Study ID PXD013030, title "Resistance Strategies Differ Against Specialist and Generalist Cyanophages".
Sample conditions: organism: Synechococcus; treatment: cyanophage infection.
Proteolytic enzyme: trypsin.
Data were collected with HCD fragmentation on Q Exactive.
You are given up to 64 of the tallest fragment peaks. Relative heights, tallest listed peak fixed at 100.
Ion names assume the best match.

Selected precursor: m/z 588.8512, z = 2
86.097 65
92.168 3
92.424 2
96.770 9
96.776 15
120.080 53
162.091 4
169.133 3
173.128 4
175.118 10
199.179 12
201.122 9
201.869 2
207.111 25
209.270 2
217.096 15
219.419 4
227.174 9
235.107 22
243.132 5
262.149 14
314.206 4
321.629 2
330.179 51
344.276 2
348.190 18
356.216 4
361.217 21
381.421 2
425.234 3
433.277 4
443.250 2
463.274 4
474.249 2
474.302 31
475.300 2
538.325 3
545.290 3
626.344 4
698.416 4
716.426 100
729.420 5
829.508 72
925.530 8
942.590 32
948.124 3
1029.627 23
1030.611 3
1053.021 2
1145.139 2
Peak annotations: y1 (175.118), y2 (262.149), y3 (361.217), y4 (474.302), y6 (716.426), y7 (829.508), y8 (942.590), y9 (1029.627), b2 (235.107), b3 (348.190), y6-H2O (698.416), b2-H2O (217.096), b3-H2O (330.179), a2 (207.111), internal-SL-CO (173.128), internal-LL-CO (199.179), internal-SL (201.122), internal-LL (227.174), internal-LE (243.132), internal-SLL (314.206), internal-LLE (356.216), internal-SLLE (443.250), L/I immonium (86.097), F immonium (120.080)
Shortlist:
#1 FSLLELLVSR, 99%
PTMs: none; Elemental formula: C55H93N13O15; Mass error: -3.0 ppm; Bonds covered: 8 of 9; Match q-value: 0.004; Measured neutral mass: 1175.688 Da